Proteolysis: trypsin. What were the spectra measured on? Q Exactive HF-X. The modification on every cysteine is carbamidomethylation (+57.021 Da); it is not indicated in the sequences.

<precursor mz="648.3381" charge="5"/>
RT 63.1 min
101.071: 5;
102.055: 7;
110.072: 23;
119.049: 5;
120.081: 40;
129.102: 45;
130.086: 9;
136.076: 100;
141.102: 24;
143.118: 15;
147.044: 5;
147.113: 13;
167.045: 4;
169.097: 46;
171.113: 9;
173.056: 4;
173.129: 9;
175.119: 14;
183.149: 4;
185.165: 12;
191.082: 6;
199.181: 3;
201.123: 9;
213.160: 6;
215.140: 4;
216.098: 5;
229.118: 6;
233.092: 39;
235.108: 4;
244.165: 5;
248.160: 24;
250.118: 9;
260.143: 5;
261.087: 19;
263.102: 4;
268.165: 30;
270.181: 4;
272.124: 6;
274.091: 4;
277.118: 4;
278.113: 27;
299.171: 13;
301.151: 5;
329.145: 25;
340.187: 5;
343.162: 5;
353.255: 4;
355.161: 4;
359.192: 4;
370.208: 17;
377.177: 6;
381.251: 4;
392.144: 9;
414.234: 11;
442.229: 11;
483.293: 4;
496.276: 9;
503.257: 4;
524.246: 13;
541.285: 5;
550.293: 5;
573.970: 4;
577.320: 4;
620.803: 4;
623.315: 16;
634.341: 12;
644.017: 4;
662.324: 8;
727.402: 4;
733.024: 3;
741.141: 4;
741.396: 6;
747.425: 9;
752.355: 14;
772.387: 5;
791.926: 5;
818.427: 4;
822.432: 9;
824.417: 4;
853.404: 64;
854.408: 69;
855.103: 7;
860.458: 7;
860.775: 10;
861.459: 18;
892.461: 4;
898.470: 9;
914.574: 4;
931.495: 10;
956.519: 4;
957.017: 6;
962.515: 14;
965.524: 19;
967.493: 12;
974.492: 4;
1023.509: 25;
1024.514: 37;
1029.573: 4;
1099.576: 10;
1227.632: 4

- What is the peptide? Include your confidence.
  YNPAVIDFEMKPIHEILQHTNLGSLETK (confidence 99%)

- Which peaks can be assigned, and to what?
  Q immonium 101.07; E immonium 102.06; H immonium 110.07; F immonium 120.08; y1-H2O 129.10; y1-NH3 130.09; Y immonium 136.08; y1 147.11; y2 248.16; a2 250.12; b2-NH3 261.09; int. PAV 268.17; b2 278.11; y3-H2O 359.19; int. PAVI 381.25; int. DFE 392.14; int. PAVID 496.28; y10-H2O++ 541.29; y10++ 550.29; y15+++ 573.97; y5 577.32; y6 634.34; y17+++ 644.02; y13++ 727.40; y7 747.43; y14++ 791.93; y21+++ 822.43; y15++ 860.46; y22+++ 860.78; y8 861.46; y23+++ 898.47; y24+++ 931.50; y17-H2O++ 956.52; y17-NH3++ 957.02; y9 962.52; y17++ 965.52; y18++ 1029.57; y10 1099.58; y11 1227.63

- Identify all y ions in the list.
  y1, y2, y5, y6, y7, y8, y9, y10, y11, y13, y14, y15, y17, y18, y21, y22, y23 and y24.